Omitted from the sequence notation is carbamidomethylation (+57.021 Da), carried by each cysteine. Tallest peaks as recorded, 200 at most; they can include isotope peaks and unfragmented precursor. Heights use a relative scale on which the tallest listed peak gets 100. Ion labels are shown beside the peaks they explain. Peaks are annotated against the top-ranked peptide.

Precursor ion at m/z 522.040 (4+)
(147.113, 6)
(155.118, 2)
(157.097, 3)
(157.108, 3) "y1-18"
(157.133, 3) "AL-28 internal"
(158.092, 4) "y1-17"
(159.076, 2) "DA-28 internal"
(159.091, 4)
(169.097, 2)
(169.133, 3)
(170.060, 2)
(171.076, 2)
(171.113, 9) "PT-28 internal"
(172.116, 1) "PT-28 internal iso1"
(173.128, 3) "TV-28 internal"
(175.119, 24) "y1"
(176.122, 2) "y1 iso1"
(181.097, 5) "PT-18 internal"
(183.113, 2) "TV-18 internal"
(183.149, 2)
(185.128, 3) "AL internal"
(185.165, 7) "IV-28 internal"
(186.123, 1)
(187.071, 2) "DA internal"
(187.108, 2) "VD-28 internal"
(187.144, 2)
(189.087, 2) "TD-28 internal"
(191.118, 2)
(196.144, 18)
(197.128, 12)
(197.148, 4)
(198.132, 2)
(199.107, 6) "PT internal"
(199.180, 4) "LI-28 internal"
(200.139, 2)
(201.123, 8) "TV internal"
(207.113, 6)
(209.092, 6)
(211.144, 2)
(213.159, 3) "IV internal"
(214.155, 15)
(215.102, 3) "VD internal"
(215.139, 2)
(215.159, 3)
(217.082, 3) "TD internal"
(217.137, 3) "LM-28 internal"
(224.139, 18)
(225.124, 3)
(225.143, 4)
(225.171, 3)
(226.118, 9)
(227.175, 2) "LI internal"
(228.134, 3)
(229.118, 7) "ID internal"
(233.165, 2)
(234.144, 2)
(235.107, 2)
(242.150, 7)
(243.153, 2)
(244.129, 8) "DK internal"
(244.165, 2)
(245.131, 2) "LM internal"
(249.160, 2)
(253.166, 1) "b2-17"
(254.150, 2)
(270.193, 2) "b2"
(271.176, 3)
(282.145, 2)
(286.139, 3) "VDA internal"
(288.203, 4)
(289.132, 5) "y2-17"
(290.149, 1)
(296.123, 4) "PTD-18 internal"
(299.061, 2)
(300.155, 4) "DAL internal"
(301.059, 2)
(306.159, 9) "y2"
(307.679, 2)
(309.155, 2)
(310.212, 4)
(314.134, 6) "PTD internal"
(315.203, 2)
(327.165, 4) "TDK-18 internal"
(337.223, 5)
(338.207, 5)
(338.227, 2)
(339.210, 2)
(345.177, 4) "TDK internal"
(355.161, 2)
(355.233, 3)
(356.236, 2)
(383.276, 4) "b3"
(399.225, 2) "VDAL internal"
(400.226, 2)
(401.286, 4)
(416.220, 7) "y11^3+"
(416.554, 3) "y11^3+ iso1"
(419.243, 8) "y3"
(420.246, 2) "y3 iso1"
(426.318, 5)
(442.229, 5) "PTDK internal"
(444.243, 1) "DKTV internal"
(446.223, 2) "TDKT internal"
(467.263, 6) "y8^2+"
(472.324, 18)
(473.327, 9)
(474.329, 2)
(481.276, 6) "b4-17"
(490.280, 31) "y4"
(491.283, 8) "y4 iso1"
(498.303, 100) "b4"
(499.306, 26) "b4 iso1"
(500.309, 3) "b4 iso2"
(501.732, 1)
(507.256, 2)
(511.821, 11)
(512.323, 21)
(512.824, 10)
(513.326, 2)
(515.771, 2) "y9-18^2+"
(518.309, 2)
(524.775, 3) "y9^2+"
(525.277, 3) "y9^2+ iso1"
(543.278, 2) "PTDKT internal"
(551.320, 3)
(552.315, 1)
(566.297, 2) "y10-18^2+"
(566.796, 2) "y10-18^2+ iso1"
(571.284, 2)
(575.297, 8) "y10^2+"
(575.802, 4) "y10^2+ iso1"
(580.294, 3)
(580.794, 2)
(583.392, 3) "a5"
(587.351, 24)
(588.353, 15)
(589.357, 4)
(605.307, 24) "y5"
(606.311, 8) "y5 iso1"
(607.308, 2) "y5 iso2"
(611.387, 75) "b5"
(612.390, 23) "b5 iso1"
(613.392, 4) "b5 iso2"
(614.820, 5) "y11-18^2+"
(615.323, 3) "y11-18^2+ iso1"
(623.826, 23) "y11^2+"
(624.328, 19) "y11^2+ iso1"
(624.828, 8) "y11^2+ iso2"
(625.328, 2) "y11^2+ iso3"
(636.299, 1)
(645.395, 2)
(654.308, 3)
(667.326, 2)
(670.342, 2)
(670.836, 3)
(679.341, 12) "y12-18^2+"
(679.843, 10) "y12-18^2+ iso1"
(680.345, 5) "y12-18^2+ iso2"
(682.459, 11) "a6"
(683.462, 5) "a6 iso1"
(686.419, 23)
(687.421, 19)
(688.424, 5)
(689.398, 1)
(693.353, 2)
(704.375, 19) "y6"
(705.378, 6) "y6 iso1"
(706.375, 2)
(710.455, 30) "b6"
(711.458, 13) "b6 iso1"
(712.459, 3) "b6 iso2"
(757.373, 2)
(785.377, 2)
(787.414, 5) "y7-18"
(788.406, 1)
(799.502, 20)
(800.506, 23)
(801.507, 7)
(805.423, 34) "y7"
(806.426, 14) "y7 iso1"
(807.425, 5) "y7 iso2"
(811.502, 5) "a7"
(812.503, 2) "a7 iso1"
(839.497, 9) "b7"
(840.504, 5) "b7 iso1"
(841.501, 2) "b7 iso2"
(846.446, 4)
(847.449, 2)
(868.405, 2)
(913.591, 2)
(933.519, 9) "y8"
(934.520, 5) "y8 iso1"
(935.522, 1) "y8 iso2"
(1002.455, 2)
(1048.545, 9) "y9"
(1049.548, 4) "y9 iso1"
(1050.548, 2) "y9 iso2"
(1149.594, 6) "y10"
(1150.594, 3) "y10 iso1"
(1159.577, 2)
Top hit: RLIDIVEPTDKTVDALMR
Certainty: 0.99
Elemental formula: C90H157N25O29S
Calculated monoisotopic mass: 2084.1300 Da
Source protein: Small ribosomal subunit protein uS10 (rpsJ, B6EPS4)
Protein's organism: Aliivibrio salmonicida
Measured neutral mass: 2084.131 Da
Order not shown by the fragments: R1-L2

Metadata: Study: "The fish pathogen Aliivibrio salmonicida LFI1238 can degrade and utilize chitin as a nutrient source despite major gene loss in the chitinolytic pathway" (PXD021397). The sample derives from Aliivibrio salmonicida LFI1238. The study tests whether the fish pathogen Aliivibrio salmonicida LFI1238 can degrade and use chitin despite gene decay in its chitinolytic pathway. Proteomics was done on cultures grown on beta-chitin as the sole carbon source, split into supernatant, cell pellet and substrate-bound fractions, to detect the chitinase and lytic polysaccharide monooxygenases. Sample conditions: strain: LFI1238; medium: minimal medium with 1% beta-chitin as sole carbon source; time: mid-exponential phase. Digestion protease: trypsin. The measurements used Q Exactive as the mass spectrometer and HCD for fragmentation.